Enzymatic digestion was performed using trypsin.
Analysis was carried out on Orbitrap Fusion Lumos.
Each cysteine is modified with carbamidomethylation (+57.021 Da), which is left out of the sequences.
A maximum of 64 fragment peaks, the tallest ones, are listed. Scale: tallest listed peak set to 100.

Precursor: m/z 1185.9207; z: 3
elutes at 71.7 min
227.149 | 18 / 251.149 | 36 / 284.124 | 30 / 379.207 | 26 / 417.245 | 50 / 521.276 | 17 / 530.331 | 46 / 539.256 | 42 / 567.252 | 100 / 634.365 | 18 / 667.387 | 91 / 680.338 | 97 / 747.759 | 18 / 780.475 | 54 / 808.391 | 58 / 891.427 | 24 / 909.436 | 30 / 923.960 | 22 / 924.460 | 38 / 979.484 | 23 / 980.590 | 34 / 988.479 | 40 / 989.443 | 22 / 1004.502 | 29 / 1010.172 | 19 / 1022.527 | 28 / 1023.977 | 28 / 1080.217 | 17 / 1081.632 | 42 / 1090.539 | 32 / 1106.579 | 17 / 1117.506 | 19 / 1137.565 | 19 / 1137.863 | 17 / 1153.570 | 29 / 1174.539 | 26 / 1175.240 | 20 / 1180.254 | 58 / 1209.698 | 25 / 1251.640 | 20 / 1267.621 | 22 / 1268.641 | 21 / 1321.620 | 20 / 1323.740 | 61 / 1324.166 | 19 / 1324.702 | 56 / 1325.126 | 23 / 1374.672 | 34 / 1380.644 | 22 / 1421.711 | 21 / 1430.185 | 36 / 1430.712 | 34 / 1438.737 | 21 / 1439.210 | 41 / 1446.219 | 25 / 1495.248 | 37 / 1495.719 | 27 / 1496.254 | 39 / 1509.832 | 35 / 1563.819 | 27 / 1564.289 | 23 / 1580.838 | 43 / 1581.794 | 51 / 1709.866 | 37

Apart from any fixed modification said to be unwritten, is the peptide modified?
No, none.

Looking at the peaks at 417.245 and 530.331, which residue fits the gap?
The distance between the peaks is 113.086, which fits the residue mass of leucine or isoleucine (L/I), 113.084.

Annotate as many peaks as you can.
{"y4": 417.25, "y5 +L": 530.33, "y6 +H": 667.39, "y7 +I": 780.48, "y9 +TV": 980.59, "y10 +T": 1081.63, "y11 +Q": 1209.70, "y12 +N": 1323.74, "y13 +W": 1509.83, "y14 +A": 1580.84, "y15 +E": 1709.87, "y23^2": 1267.62, "y24^2 +L": 1324.17, "y25^2 +T": 1374.67, "y26^2 +Q": 1438.74, "y27^2 +L": 1495.25, "y28^2 +H": 1563.82, "b5": 567.25, "b6 +L": 680.34, "b7 +Q": 808.39, "b8 +T": 909.44, "b9 +L": 1022.53, "b11 +TQ": 1251.64, "b19^2": 1023.98, "y17-17^2": 979.48, "y26-17^2": 1430.19, "b3-18": 284.12, "b8-18": 891.43, "b9-18": 1004.50, "b12-17": 1321.62, "a5": 539.26, "precursor-17^3": 1180.25, "internal HL": 251.15, "internal QHL": 379.21}

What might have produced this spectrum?
DSVQHLQTLTQSGADQHEAWNQTTVIHLQAAK
Estimated confidence: 0.99